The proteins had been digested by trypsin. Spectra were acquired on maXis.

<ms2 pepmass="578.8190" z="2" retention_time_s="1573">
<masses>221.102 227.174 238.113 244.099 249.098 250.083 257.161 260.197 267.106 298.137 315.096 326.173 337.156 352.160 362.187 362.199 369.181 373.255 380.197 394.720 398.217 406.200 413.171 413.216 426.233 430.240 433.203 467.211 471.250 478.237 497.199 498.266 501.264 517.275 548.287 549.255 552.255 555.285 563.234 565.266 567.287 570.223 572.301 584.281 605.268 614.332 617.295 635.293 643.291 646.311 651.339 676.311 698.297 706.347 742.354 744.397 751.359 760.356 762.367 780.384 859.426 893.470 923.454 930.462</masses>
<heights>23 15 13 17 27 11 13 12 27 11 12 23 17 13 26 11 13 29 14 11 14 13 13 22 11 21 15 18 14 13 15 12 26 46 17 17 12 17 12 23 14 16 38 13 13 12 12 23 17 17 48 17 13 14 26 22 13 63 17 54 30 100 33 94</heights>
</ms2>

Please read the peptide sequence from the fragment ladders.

Precursor: m/z 578.8190; charge: 2+; neutral mass: 1155.623 Da.

y series, C-terminal end first, starting from the mass of water plus a proton (19.018):
y 430.240: +411.222 = a gap of unknown composition
y 517.275: +87.035 = S
y 646.311: +129.036 = E
y 760.356: +114.045 = N
y 859.426: +99.070 = V
y 930.462: +71.036 = A
From the last y ion to the whole peptide (MH+): 226.17 = a mass that would fit L/I + L/I

Together the steps give <226.17>AVNES<411.222>, with each open stretch written as its mass.

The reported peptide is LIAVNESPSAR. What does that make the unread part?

226.17: LI, 226.168 by calculation
411.222: PSAR, 411.223 by calculation
The peptide's calculated mass is 1155.625 Da.

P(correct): 99%
Explained peaks:
- b2, 227.17
- y4-NH3, 413.22
- y4, 430.24
- y5, 517.28
- y6, 646.31
- y7-H2O, 742.35
- y7, 760.36
- y8, 859.43
- b9-H2O, 893.47
- y9, 930.46